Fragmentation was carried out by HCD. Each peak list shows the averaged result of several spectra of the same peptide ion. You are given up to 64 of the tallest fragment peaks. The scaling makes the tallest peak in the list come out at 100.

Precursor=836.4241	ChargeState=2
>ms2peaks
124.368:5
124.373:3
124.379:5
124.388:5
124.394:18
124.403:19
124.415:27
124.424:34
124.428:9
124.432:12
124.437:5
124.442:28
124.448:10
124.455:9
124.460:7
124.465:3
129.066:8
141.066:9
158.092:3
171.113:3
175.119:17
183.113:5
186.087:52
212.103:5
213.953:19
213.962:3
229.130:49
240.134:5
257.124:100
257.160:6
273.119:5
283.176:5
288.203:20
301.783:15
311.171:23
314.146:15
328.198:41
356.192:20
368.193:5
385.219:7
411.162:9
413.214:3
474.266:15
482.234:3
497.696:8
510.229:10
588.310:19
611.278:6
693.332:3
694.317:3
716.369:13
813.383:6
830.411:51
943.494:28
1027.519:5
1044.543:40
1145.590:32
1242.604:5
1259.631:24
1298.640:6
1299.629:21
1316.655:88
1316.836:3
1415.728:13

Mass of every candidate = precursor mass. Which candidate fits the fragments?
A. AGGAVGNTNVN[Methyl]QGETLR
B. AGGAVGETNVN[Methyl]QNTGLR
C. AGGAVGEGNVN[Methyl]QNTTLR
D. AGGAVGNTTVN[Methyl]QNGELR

D.

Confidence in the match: 99%
Fragment assignments: 129.07 b_2, 158.09 a_3, 171.11 int. AV, 175.12 y_1, 186.09 b_3, 229.13 a_4, 257.12 b_4, 273.12 int. GNT, 288.20 y_2, 328.20 a_5, 356.19 b_5, 385.22 a_6, 413.21 b_6, 474.27 y_4, 510.23 b_7-NH3, 588.31 y_5, 611.28 b_8-NH3, 716.37 y_6, 943.49 y_8, 1027.52 y_9-NH3, 1044.54 y_9, 1145.59 y_10, 1242.60 y_11-NH3, 1259.63 y_11, 1298.64 y_12-H2O, 1299.63 y_12-NH3, 1316.66 y_12, 1415.73 y_13